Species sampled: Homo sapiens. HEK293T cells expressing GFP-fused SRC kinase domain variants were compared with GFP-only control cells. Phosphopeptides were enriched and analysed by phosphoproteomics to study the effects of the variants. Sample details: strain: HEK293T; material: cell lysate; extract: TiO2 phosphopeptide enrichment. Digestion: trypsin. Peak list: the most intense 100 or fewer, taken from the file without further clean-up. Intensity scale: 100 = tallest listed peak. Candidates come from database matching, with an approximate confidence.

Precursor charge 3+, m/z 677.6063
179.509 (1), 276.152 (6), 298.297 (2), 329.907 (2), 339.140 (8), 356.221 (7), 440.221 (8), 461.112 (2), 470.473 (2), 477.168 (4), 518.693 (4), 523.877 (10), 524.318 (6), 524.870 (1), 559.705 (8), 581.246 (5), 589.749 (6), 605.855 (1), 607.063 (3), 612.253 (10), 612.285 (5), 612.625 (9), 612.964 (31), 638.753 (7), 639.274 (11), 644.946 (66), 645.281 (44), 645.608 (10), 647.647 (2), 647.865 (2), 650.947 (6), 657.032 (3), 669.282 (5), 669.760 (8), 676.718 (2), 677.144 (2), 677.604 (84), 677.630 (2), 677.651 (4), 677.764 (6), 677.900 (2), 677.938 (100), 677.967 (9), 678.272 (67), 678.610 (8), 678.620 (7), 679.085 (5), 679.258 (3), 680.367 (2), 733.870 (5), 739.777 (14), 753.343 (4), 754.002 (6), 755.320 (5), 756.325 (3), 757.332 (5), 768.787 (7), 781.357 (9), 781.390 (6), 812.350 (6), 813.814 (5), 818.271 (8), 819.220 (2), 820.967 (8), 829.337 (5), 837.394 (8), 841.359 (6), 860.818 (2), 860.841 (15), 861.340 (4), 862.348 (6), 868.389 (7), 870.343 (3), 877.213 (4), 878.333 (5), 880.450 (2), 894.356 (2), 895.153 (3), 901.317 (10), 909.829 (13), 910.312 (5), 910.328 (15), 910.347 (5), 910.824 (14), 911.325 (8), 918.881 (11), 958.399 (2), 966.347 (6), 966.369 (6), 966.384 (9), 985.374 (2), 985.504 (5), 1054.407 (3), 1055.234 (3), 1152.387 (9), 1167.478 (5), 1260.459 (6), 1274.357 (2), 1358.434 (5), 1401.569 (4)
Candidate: VIGKGS(ph)EKS(ph)DDNSYDEK (0.99)
Modified residues: phosphorylation on S6 and phosphorylation on S9; Precursor mass error: +2.6 ppm; Matched intensity: 39%; Species: Homo sapiens
Ions assigned: 276.152 y2 | 755.320 y6 | 870.343 y7 | 985.374 y8 | 1152.387 y9 | 909.829 y15²⁺ | 966.369 y16²⁺ | 440.221 b8²⁺ | 638.753 b11²⁺ | 878.333 b15²⁺ | 1054.407 y9-H3PO4 | 739.777 y12-H3PO4²⁺ | 860.841 y15-H3PO4²⁺ | 901.317 y15-NH3²⁺ | 524.318 b6-H3PO4 | 589.749 b11-H3PO4²⁺ | 829.337 b15-H3PO4²⁺ | 644.946 prec-H3PO4³⁺ | 677.604 prec³⁺ | 645.281 prec-H3PO4³⁺ M+1 | 756.325 y6 M+1 | 861.340 y15-H3PO4²⁺ M+1 | 910.328 y15²⁺ M+1 | 910.824 y15²⁺ M+2 | 911.325 y15²⁺ M+3